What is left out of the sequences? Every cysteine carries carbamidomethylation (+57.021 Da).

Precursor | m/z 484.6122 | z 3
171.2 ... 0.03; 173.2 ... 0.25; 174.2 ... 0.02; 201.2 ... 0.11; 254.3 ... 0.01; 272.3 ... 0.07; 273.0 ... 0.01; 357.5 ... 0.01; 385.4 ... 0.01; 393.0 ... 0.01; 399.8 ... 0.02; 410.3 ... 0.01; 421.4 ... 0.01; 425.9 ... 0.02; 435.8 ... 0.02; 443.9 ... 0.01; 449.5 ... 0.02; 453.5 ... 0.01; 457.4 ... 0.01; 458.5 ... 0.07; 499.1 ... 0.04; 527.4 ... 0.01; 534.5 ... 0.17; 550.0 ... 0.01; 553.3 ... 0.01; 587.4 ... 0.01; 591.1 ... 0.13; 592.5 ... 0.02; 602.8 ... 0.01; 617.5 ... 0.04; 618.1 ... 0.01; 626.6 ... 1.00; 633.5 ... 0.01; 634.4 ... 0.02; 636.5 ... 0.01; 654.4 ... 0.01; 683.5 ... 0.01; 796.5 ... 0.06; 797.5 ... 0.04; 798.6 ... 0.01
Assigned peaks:
m/z 499.1: y9++
m/z 534.5: y10++
m/z 591.1: y11++
m/z 626.6: y12++
m/z 201.2: b2
m/z 272.3: b3
m/z 617.5: y12-H2O++
m/z 173.2: a2
Leading candidate: SLALAAAAEHKLEK 0.90
PTMs: none | Monoisotopic mass: 1450.8144 Da | Cleavages seen: 4 of 13 | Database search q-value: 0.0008 | Order not shown by the fragments: S1-L2, A6-K14

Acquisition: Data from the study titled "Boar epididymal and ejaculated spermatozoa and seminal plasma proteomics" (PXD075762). Derived from Sus scrofa domesticus. Sample conditions: strain: Pietrain; material: epididymal spermatozoa; health: mature fertile; fraction: gel band 19; extract: SDS extraction, SDS-PAGE in-gel tryptic digest. Protein digestion was performed with trypsin. The instrument in this experiment was LTQ Orbitrap Velos; ions were fragmented by CID. Fragment masses are of low resolution, good to about 0.5 m/z.